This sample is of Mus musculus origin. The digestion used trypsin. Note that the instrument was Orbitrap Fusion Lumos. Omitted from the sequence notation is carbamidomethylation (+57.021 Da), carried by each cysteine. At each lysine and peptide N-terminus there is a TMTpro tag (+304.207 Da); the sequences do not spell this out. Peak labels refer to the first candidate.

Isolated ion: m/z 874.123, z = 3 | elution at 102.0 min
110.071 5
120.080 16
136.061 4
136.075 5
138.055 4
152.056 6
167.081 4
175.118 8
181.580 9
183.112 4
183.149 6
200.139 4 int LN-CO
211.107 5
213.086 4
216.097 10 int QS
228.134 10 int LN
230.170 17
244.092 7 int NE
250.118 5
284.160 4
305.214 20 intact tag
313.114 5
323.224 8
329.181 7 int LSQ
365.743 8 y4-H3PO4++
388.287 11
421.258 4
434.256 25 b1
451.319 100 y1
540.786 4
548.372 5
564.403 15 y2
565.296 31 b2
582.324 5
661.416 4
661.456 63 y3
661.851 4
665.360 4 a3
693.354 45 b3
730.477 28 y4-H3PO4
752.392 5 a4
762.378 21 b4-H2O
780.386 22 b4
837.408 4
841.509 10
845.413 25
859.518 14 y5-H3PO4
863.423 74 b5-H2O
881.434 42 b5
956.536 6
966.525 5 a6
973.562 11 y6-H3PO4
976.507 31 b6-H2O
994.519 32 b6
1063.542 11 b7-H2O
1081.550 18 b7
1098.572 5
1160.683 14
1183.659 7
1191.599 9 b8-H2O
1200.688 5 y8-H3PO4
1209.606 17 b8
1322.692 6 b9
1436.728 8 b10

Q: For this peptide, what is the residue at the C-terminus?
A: K (lysine).

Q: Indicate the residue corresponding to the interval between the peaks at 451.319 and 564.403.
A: A residue mass of 113.084, that of leucine or isoleucine (L/I), matches the observed gap of 113.084.

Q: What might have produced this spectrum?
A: EMQSTLSQLNLNES(+79.97)PIK (prob. 99%)

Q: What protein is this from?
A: BRCA1-A complex subunit RAP80 (Uimc1, Q5U5Q9), residues 676 to 692.

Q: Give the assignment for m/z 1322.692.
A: The peak at m/z 1322.692 is b9: the first 9 residues (EMQSTLSQL), charge 1+.

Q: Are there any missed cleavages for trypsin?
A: Zero missed sites.

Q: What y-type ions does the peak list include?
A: y1, y2 and y3.